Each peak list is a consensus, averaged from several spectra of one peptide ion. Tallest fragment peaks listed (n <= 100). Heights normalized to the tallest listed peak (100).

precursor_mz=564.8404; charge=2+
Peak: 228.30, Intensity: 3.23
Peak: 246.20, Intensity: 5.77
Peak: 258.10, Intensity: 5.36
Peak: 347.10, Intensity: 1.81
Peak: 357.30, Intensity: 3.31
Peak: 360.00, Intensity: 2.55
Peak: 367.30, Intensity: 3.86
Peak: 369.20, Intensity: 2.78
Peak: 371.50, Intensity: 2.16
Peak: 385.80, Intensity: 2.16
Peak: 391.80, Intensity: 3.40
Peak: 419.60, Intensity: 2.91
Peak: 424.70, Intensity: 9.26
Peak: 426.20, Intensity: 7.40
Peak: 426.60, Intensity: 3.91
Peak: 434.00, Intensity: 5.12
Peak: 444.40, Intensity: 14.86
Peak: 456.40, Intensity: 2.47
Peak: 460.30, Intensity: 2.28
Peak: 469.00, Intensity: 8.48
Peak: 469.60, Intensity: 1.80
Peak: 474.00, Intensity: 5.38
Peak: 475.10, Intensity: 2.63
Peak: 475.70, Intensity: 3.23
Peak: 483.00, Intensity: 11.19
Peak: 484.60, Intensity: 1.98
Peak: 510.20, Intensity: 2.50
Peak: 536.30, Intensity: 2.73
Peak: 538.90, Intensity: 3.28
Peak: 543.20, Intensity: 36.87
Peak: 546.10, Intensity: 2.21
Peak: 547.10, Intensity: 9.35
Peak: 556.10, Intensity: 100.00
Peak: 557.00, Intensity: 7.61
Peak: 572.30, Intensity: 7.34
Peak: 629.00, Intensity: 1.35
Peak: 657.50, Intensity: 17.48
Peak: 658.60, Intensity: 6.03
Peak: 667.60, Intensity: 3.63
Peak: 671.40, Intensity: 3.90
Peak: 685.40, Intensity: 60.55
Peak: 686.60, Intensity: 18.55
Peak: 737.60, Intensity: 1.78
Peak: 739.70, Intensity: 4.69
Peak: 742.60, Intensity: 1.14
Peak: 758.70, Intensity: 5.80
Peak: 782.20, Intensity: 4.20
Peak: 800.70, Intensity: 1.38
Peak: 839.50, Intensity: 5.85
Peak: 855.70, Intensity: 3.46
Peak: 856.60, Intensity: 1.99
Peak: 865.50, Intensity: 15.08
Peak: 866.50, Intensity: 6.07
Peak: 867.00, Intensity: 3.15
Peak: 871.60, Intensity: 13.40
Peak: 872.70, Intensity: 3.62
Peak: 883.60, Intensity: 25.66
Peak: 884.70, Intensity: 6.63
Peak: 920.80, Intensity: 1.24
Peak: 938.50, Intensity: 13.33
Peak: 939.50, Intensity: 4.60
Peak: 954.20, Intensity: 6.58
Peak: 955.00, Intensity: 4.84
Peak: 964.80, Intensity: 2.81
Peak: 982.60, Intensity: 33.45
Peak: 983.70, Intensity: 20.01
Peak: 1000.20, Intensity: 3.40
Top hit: TRISNLPTVK
Confidence in the match: secure, 99%
Modifications: none
Molecular formula: C49H89N15O15
Monoisotopic mass: 1127.6663 Da
Share of listed intensity explained: 61%
Backbone bonds with an ion: 6 of 9
Peak labels: y2 246.20 | y4 444.40 | y6 671.40 | y8 871.60 | b2 258.10 | b5 572.30 | b6 685.40 | b8 883.60 | b9 982.60 | y2-H2O 228.30 | b8-H2O 865.50 | b9-H2O++ 483.00 | a6 657.50 | precursor-H2O++ 556.10 | b6 iso1 686.60 | y8 iso1 872.70 | b8 iso1 884.70 | b9 iso1 983.70

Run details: The sample is from Homo sapiens. Fragmentation mode: CID. Expect fragment mass errors of up to 0.5 m/z.